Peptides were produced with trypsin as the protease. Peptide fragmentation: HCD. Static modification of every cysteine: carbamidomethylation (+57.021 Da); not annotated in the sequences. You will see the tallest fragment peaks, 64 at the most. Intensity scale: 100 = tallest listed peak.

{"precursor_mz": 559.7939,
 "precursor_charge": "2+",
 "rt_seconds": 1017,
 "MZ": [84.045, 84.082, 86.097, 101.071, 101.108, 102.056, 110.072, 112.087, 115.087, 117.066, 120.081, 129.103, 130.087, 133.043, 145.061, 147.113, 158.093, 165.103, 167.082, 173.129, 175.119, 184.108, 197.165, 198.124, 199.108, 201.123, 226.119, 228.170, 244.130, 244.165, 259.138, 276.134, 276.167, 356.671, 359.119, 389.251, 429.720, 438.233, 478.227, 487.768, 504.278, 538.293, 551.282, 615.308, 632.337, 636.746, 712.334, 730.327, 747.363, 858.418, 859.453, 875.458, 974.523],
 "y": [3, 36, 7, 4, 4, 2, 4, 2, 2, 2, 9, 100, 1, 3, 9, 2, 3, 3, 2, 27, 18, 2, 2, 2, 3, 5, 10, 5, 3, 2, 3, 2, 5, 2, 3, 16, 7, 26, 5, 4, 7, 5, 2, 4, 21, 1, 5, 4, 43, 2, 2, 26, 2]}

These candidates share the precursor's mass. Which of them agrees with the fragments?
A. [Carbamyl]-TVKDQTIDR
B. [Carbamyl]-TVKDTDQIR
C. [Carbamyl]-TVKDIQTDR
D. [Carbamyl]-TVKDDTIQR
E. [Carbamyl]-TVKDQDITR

Result: E, [Carbamyl]-TVKDQDITR. Count the b and y ions that match: 11 for A, 9 for B, 9 for C, 9 for D and 13 for E.

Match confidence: almost certain, 99%
Explained peaks: {"immonium Q-NH3": 84.045, "immonium K-NH3": 84.082, "immonium L/I": 86.097, "immonium Q": 101.071, "immonium K": 101.108, "immonium R-NH3": 112.087, "a1": 117.066, "b1": 145.061, "y1-NH3": 158.093, "y1": 175.119, "b2-H2O": 226.119, "internal VK": 228.170, "b2": 244.130, "y2-NH3": 259.138, "y2": 276.167, "b6-H2O^2": 356.671, "internal DQD": 359.119, "y3": 389.251, "y7-NH3^2": 429.720, "y7^2": 438.233, "y8^2": 487.768, "y4": 504.278, "precursor-NH3^2": 551.282, "b5": 615.308, "y5": 632.337, "y6": 747.363, "y7": 875.458, "y8": 974.523}